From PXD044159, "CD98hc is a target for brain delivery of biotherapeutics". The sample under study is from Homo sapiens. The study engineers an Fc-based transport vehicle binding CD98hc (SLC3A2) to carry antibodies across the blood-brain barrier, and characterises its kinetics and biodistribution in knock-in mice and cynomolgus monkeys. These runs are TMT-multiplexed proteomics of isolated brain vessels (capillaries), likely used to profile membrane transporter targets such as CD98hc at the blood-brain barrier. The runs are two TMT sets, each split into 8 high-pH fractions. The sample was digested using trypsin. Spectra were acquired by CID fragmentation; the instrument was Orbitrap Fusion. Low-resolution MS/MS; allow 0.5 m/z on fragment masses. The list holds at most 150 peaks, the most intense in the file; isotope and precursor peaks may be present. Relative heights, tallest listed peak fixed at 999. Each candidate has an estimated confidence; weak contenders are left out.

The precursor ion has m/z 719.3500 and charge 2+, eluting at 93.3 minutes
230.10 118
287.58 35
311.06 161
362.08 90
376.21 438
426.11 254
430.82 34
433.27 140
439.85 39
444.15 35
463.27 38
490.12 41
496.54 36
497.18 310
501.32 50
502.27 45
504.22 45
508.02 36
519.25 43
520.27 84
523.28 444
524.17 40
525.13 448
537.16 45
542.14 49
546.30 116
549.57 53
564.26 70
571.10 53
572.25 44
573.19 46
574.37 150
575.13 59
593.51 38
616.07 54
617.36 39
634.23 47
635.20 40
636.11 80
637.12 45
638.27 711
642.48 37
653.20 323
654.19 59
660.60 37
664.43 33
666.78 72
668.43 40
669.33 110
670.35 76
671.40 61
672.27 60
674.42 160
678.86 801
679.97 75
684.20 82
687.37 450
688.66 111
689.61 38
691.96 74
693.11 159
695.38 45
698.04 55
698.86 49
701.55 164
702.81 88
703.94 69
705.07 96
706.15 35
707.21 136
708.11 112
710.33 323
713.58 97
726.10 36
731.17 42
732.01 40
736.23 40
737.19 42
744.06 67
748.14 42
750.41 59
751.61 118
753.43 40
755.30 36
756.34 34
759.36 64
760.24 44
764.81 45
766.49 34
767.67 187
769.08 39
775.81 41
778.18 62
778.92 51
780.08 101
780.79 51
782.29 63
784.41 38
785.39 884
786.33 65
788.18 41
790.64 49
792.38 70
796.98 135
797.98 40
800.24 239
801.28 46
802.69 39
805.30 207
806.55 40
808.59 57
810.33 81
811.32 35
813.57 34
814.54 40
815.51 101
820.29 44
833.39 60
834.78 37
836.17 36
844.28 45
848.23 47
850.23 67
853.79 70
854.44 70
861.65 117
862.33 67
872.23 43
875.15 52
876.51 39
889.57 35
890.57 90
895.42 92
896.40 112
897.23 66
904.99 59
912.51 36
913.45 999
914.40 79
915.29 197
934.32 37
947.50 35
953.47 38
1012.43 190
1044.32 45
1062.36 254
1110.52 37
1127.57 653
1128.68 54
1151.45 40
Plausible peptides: {"YM(ox)DVQFDFK(tmt)": "99%"}
Chemical formula: C64[13C]4H97N12[15N]O19S
Explained intensity: 44%
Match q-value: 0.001
From protein: Unconventional myosin-Ic (MYO1C, O00159)
Order not fixed by the main ion series: Y1-M2
Fragment matches: 311.06: b2, 376.21: y1, 426.11: b3, 523.28: y2, 524.17: y2 isotope, 525.13: b4, 638.27: y3, 653.20: b5, 654.19: b5 isotope, 710.33: precursor-H2O++, 782.29: b6-H2O, 785.39: y4, 786.33: y4 isotope, 800.24: b6, 801.28: b6 isotope, 895.42: y5-H2O, 896.40: y5-NH3, 913.45: y5, 914.40: y5 isotope, 915.29: b7, 1012.43: y6, 1044.32: b8-H2O, 1062.36: b8, 1110.52: y7-NH3, 1127.57: y7, 1128.68: y7 isotope